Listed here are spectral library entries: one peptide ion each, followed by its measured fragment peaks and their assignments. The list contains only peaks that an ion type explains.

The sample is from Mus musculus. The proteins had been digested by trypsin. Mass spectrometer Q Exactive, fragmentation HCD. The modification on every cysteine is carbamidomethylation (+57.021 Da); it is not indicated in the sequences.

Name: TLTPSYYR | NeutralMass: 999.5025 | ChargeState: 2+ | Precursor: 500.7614
(70.066 48) [imm P]
(74.061 13) [a1]
(86.097 41) [imm L/I]
(136.076 41) [imm Y]
(157.098 4) [int PS-CO]
(158.093 4) [y1-NH3]
(171.113 4) [int TP-CO]
(175.119 23) [y1]
(181.098 2) [int TP-H2O]
(185.093 3) [int PS]
(187.145 100) [a2]
(199.108 4) [int TP]
(215.140 52) [b2]
(233.094 2) [int SY-H2O]
(251.103 2) [int SY]
(298.174 2) [b3-H2O]
(316.187 8) [b3]
(321.157 4) [y2-NH3]
(338.184 2) [y2]
(343.169 23) [y5++]
(384.689 8) [y6-H2O++]
(393.694 5) [y6++]
(588.279 18) [y4]
(685.331 56) [y5]
(786.379 27) [y6]
Match probability: 99%